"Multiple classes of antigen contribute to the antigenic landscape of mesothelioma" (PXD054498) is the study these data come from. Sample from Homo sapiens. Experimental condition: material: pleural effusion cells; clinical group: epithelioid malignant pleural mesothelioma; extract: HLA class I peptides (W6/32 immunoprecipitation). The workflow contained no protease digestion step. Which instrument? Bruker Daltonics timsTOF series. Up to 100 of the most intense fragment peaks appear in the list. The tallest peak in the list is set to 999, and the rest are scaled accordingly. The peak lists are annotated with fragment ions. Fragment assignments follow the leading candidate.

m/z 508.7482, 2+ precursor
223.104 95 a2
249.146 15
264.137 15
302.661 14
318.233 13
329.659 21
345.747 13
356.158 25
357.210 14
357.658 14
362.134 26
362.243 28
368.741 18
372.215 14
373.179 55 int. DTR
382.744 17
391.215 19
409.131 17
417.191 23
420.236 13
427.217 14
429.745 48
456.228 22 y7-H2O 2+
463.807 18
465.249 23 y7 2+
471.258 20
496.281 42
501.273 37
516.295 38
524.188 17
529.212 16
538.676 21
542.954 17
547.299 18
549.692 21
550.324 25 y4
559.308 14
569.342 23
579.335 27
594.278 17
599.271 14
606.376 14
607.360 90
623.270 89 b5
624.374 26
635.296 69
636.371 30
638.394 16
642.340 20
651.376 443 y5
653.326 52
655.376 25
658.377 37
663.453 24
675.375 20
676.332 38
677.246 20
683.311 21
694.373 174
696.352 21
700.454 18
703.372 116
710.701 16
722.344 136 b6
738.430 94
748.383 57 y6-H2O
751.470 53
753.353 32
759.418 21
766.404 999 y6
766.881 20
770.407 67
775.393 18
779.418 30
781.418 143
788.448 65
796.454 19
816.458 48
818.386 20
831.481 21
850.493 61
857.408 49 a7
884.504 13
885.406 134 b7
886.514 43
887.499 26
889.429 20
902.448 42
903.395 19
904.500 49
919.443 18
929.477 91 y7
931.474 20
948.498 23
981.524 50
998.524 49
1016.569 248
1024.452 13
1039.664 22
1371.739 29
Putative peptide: SYDTRVYI, very high, 99%
PTMs: none; Intensity explained: 43%; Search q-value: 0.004; Species: Homo sapiens